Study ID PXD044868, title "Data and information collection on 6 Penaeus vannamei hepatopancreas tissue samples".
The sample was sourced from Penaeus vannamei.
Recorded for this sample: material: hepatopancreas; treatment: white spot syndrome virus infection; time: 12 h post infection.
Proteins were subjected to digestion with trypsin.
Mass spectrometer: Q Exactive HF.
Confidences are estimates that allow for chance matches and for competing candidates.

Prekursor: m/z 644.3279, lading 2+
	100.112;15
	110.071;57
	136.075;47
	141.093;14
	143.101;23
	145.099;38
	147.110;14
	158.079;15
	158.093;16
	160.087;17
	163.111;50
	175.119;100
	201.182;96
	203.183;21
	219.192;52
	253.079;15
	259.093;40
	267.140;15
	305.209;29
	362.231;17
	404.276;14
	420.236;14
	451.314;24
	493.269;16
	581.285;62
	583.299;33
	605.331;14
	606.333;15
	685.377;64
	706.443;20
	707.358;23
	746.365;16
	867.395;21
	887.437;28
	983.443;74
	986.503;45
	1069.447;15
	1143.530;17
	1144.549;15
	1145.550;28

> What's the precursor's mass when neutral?
1286.641 Da, i.e. (m/z − 1.00728) × 2.

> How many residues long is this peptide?
Number of residues: 8.

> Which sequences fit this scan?
[iTRAQ8plex]-GMVDC[Carbamidomethyl]FVR
ID confidence: 0.99
Alternative assignments: nothing close

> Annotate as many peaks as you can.
y1 175.12, y4 581.29, b1 362.23, b2 493.27, b4 707.36, b5 867.40, y1-NH3 158.09, whole tag 305.21

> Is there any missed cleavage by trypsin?
Zero missed sites.

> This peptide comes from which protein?
ADP/ATP translocase (LVANT2, G1FEX1), residues 55 to 62 (shared; other genes: 2).

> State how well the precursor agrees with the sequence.
With a calculated m/z of 644.3282, the error comes to -0.4 ppm.